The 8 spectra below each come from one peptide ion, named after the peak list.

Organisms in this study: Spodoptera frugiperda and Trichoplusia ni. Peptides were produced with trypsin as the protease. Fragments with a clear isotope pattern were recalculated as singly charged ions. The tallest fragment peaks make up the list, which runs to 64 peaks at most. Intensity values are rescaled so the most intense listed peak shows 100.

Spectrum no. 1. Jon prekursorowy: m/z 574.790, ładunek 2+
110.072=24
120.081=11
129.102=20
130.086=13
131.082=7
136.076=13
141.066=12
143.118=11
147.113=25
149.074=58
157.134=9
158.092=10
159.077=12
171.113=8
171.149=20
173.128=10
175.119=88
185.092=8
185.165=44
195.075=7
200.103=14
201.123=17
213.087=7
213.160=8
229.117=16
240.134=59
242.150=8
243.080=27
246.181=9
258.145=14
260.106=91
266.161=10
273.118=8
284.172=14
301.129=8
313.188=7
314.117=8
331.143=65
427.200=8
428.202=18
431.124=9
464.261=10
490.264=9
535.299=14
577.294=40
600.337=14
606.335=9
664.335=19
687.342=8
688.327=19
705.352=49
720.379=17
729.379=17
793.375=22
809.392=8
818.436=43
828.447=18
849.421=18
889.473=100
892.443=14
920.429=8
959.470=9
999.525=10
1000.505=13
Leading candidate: MQAIQSTVDR (high)
Measured neutral mass: 1147.565 Da
Fragment ions: y1-NH3 = 158.092; int(TV-CO) = 173.128; y1 = 175.119; int(QA) = 200.103; int(TV) = 201.123; int(IQ) = 242.150; b2-NH3 = 243.080; b2 = 260.106; y2-NH3 = 273.118; int(QAI) = 313.188; b3-NH3 = 314.117; b3 = 331.143; b4-NH3 = 427.200; y4 = 490.264; y5 = 577.294; y6-H2O = 687.342; y6-NH3 = 688.327; y6 = 705.352; y7 = 818.436; y8 = 889.473; y9-H2O = 999.525; y9-NH3 = 1000.505

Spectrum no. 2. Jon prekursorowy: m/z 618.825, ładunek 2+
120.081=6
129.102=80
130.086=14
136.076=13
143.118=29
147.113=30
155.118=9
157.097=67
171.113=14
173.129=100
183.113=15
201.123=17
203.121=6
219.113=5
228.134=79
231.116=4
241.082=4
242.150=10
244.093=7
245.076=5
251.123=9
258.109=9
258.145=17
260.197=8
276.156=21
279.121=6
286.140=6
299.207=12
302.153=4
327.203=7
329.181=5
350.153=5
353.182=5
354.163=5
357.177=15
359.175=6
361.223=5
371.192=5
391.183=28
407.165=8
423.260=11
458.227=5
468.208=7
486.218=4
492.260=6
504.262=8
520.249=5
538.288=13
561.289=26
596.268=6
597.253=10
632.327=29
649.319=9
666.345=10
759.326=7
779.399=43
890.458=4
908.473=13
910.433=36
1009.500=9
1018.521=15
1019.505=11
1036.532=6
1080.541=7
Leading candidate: SLQELQDYIK (high)
Measured neutral mass: 1235.635 Da
Fragment ions: y1-H2O = 129.102; y1-NH3 = 130.086; Y immonium = 136.076; y1 = 147.113; a2 = 173.129; b2-H2O = 183.113; b2 = 201.123; y2 = 260.197; b3 = 329.181; int(LQE-H2O) = 353.182; int(LQD) = 357.177; int(LQE) = 371.192; y3 = 423.260; b4 = 458.227; int(ELQD) = 486.218; y4 = 538.288; y5-NH3 = 649.319; y5 = 666.345; y7-H2O = 890.458; y7 = 908.473; y8-H2O = 1018.521; y8-NH3 = 1019.505; y8 = 1036.532

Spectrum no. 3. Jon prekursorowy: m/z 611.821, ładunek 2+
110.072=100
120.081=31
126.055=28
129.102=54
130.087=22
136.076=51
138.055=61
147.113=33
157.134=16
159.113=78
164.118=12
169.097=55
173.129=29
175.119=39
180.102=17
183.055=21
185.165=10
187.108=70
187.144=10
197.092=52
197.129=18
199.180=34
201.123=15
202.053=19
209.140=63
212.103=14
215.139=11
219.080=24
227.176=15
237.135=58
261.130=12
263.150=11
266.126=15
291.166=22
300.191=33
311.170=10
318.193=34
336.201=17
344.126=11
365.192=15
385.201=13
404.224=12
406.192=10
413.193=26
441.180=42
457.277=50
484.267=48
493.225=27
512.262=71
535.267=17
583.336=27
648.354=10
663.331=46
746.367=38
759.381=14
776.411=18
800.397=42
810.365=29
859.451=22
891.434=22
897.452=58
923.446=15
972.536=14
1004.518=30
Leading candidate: SVLLM[Oxidation]GLSDSGK (high)
Measured neutral mass: 1221.627 Da
Fragment ions: y1-H2O = 129.102; y1-NH3 = 130.087; y1 = 147.113; a2 = 159.113; b2-H2O = 169.097; b2 = 187.108; y3 = 291.166; b3 = 300.191; y4 = 406.192; y5 = 493.225; y7 = 663.331; y8-CH4SO = 746.367; y8 = 810.365; y9-CH4SO = 859.451; y9 = 923.446; y10-CH4SO = 972.536

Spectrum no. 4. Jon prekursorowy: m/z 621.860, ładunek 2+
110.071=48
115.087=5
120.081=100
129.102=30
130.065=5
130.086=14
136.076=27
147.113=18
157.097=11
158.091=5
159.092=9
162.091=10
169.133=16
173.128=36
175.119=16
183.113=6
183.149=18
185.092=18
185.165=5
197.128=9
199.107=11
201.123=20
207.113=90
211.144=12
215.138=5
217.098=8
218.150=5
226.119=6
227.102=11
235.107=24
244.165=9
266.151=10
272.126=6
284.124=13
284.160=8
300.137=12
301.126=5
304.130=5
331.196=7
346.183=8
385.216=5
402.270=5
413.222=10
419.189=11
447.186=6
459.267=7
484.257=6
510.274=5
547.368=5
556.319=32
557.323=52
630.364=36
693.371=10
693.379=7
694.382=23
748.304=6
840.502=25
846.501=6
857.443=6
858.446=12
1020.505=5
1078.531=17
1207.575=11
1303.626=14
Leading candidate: ISTTPLPMALAK (high)
Measured neutral mass: 1241.705 Da
Fragment ions: y1-H2O = 129.102; y1-NH3 = 130.086; y1 = 147.113; a2 = 173.128; b2-H2O = 183.113; b2 = 201.123; y2 = 218.150; b3-H2O = 284.160; int(PMA) = 300.137; y4 = 402.270; int(LPMA) = 413.222; int(PMALA) = 484.257; int(PLPMA) = 510.274; y6 = 630.364; y8 = 840.502

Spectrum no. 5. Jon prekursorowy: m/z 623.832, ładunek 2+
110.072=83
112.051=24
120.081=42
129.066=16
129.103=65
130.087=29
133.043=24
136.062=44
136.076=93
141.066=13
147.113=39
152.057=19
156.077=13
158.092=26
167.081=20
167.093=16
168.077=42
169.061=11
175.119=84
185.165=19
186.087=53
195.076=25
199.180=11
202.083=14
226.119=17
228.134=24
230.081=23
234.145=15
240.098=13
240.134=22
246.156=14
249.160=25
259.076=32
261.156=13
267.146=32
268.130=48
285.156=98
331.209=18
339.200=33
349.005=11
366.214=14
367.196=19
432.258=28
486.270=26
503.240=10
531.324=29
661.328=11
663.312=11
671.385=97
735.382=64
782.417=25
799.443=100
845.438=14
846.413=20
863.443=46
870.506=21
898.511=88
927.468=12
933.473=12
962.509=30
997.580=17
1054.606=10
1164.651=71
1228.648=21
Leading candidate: QGVVQGM[Oxidation]VTGVR (high)
Measured neutral mass: 1245.649 Da
Fragment ions: a2 = 158.092; b2-H2O = 168.077; b2-NH3 = 169.061; y1 = 175.119; b2 = 186.087; b3-H2O = 267.146; b3-NH3 = 268.130; b3 = 285.156; y3 = 331.209; b4-H2O = 366.214; b4-NH3 = 367.196; y4 = 432.258; y5 = 531.324; y6-NH3 = 661.328; y7-CH4SO = 671.385; y7 = 735.382; y8-CH4SO = 799.443; y8-H2O = 845.438; y8-NH3 = 846.413; y8 = 863.443; y9-CH4SO = 898.511; y9 = 962.509; y10-CH4SO = 997.580; y11-CH4SO = 1054.606

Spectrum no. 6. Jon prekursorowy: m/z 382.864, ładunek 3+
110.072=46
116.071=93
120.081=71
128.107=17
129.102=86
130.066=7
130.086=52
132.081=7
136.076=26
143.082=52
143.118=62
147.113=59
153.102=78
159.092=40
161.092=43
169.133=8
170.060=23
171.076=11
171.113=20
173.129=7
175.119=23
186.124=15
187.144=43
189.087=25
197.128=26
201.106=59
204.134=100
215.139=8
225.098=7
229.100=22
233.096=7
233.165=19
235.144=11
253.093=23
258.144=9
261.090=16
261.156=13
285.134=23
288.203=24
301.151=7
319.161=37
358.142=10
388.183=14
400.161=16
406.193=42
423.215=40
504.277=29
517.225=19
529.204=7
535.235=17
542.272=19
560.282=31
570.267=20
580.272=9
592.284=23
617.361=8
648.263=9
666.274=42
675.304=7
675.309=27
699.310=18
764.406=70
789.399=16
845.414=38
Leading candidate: STLGLDHFEK (high)
Measured neutral mass: 1145.570 Da
Fragment ions: H immonium = 110.072; F immonium = 120.081; y1-H2O = 129.102; y2-NH3++ = 130.066; y1-NH3 = 130.086; y1 = 147.113; a2 = 161.092; b2-H2O = 171.076; b2 = 189.087; y2-H2O = 258.144; int(DHF) = 400.161; y3-NH3 = 406.193; y7++ = 423.215; int(DHFE) = 529.204; y4-H2O = 542.272; y4 = 560.282; y5 = 675.309; y7 = 845.414

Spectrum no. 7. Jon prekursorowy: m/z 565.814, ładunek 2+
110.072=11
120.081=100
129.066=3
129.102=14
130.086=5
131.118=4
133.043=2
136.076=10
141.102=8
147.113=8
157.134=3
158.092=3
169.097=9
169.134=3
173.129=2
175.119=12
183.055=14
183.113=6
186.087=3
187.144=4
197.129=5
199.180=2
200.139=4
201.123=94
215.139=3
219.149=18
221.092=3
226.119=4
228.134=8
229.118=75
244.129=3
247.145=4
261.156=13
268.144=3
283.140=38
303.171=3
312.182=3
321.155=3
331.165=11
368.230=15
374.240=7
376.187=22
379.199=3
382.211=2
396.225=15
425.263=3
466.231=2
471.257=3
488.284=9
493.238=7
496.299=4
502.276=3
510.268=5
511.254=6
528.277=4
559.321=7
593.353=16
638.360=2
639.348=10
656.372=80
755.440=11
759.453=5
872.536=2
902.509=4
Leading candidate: DLFVPANLNK (high)
Measured neutral mass: 1129.613 Da
Fragment ions: F immonium = 120.081; y1-H2O = 129.102; y1-NH3 = 130.086; int(PA-CO) = 141.102; y1 = 147.113; int(AN-CO) = 158.092; int(PA) = 169.097; int(VP-CO) = 169.134; int(AN) = 186.087; int(VP) = 197.129; int(NL-CO) = 200.139; a2 = 201.123; int(FV-CO) = 219.149; int(NL) = 228.134; b2 = 229.118; y2-NH3 = 244.129; int(FV) = 247.145; y2 = 261.156; int(PAN) = 283.140; y3 = 374.240; b3 = 376.187; int(VPAN) = 382.211; int(PANL) = 396.225; y4-NH3 = 471.257; y4 = 488.284; int(PANLN) = 510.268; y5 = 559.321; y6-NH3 = 639.348; y6 = 656.372; y7 = 755.440; y8 = 902.509

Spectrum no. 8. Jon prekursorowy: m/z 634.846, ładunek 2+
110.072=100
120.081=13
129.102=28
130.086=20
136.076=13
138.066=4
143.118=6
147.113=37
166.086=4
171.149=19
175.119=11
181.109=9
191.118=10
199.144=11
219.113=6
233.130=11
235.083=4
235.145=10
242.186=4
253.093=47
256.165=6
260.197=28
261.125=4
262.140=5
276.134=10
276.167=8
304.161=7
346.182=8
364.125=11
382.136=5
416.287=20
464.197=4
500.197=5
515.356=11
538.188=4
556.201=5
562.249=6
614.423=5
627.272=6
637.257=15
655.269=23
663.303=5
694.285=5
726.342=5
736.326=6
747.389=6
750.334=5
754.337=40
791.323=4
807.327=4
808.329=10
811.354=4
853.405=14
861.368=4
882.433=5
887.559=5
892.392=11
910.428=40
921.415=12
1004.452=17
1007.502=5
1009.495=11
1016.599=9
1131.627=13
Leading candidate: HDESSVVVGVIK (high)
Measured neutral mass: 1267.677 Da
Fragment ions: H immonium = 110.072; y1-H2O = 129.102; y1-NH3 = 130.086; y1 = 147.113; int(VV-CO) = 171.149; int(VV) = 199.144; b2-H2O = 235.083; y2-H2O = 242.186; b2 = 253.093; int(VVG) = 256.165; y2 = 260.197; b3-H2O = 364.125; b3 = 382.136; y4 = 416.287; y5 = 515.356; b5-H2O = 538.188; b5 = 556.201; y6 = 614.423; a6 = 627.272; b6-H2O = 637.257; b6 = 655.269; a7 = 726.342; b7-H2O = 736.326; b7 = 754.337; b8 = 853.405; a9 = 882.433; y9 = 887.559; b9 = 910.428; b10 = 1009.495; y10 = 1016.599; y11 = 1131.627